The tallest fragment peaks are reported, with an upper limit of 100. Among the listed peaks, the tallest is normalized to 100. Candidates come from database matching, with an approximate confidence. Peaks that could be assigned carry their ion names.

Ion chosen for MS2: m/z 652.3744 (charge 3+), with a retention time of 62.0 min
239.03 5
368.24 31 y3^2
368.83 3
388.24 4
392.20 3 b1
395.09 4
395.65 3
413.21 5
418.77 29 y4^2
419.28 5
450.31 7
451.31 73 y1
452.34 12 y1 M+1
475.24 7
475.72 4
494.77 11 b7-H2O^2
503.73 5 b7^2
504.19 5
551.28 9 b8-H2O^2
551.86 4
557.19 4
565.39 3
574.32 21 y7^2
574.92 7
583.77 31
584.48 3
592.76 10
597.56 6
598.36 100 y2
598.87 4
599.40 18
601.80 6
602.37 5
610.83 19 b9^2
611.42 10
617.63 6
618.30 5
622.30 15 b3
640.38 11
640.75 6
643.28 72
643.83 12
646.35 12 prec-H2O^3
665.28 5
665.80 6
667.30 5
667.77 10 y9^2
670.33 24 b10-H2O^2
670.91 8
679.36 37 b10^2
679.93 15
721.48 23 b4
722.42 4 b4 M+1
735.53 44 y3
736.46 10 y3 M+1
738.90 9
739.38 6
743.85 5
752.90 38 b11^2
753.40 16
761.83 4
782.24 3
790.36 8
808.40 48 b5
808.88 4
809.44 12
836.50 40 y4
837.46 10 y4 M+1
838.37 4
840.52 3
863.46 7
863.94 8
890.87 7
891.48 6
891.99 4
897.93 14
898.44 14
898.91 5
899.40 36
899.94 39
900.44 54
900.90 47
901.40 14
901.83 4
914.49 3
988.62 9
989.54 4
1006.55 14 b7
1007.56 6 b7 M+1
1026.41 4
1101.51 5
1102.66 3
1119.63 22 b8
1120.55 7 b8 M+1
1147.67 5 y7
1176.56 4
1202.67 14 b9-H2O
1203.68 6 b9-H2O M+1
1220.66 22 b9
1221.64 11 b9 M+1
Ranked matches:
#1 (+304.21)-STEVSPTITHFK(+304.21), near certain, 99%
Error: -0.4 ppm
Explained intensity: 52%
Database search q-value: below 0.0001
Protein match: Secreted protein (KY5_7565, A0A291QM91)
Position in protein: 66-77
Species: Streptomyces formicae
Residues the ladder does not order: T2-E3, P6-T7

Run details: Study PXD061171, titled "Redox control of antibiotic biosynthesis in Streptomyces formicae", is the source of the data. Sampled organism(s): Streptomyces formicae. Experimental condition: material: whole-cell biomass; medium: SFM agar; time: 5 days growth. Proteins were digested with trypsin. Instrument = Orbitrap Eclipse; fragmentation = CID. Fragments were measured at unit resolution, so match them within 0.5 m/z.